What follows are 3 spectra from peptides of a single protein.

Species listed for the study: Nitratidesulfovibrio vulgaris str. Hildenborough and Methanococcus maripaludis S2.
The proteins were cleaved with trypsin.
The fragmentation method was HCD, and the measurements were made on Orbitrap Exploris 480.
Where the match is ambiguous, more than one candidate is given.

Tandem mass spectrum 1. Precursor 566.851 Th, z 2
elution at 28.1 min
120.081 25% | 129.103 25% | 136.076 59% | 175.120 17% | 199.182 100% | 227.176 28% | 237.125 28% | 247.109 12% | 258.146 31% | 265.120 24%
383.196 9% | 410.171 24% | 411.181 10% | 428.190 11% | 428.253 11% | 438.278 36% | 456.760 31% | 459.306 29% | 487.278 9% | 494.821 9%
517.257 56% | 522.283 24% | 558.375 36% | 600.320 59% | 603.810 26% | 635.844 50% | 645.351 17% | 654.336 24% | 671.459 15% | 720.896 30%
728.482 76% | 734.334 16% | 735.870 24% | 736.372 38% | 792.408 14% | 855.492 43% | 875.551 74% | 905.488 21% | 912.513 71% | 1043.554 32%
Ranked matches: {"SGIFGLVGVRK": "high, 99%"}
Annotation: 120.081 -> F immonium, 129.103 -> y1-H2O, 258.146 -> b3, 438.278 -> y8^2, 459.306 -> y4, 494.821 -> y9^2, 558.375 -> y5, 671.459 -> y6, 728.482 -> y7, 875.551 -> y8
Likely also present: IIYTYMGPLKPNMR/3 at m/z 566.31, with 175.120 -> y1, 227.176 -> b2, 517.257 -> y4, 645.351 -> y5, 855.492 -> y7, 912.513 -> y8, 1043.554 -> y9

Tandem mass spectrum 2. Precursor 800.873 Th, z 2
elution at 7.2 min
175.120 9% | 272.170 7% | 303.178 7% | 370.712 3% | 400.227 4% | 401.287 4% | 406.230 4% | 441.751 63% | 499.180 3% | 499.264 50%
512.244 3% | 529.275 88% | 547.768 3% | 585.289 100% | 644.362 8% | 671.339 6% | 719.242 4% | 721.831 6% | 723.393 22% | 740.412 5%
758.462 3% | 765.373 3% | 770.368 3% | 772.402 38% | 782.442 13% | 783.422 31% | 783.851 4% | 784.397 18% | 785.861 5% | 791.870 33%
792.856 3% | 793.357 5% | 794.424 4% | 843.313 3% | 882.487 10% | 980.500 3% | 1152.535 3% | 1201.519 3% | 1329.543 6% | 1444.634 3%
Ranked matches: {"ASSADGDDAAPSRQPR": "high, 99%"}
Annotation: 175.120 -> y1, 272.170 -> y2, 400.227 -> y3, 441.751 -> y8^2, 499.264 -> y9^2, 547.768 -> y10-H2O^2, 585.289 -> y11^2, 719.242 -> b8, 721.831 -> y14^2, 723.393 -> y6-NH3, 740.412 -> y6, 791.870 -> parent-H2O^2, 794.424 -> y7-NH3, 843.313 -> b10-H2O, 882.487 -> y8, 980.500 -> y9-NH3, 1152.535 -> y11-NH3, 1201.519 -> b13, 1329.543 -> b14

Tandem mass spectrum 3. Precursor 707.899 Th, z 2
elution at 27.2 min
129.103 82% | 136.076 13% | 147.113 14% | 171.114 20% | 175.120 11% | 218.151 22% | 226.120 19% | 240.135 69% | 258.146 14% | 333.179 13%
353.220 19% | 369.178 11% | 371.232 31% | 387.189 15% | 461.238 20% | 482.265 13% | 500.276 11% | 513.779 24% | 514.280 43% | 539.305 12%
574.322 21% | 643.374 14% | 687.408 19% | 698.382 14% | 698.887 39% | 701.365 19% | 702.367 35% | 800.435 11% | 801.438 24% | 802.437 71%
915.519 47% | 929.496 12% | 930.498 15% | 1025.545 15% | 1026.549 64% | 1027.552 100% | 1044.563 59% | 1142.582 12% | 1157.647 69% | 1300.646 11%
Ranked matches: {"EKLEIDIIQDAK": "high, 99%"}
Annotation: 129.103 -> y1-H2O, 147.113 -> y1, 218.151 -> y2, 240.135 -> b2-H2O, 258.146 -> b2, 333.179 -> y3, 353.220 -> b3-H2O, 371.232 -> b3, 461.238 -> y4, 482.265 -> b4-H2O, 500.276 -> b4, 513.779 -> y9-H2O^2, 574.322 -> y5, 643.374 -> y11^2, 687.408 -> y6, 698.887 -> parent-H2O^2, 802.437 -> y7, 915.519 -> y8, 1026.549 -> y9-H2O, 1044.563 -> y9, 1157.647 -> y10
Likely also present: LGTDPQVYYLSR/2 at m/z 706.37, with 171.114 -> b2, 175.120 -> y1, 387.189 -> b4, 701.365 -> y5, 800.435 -> y6, 1025.545 -> y8

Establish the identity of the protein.
RNA-binding protein KhpB (khpB, Q72D52, Nitratidesulfovibrio vulgaris).

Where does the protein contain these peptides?
EKLEIDIIQDAK (28-39), SGIFGLVGVRK (40-50), ASSADGDDAAPSRQPR (111-126).

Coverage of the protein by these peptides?
Covered: 39 of 430 residues = 9%.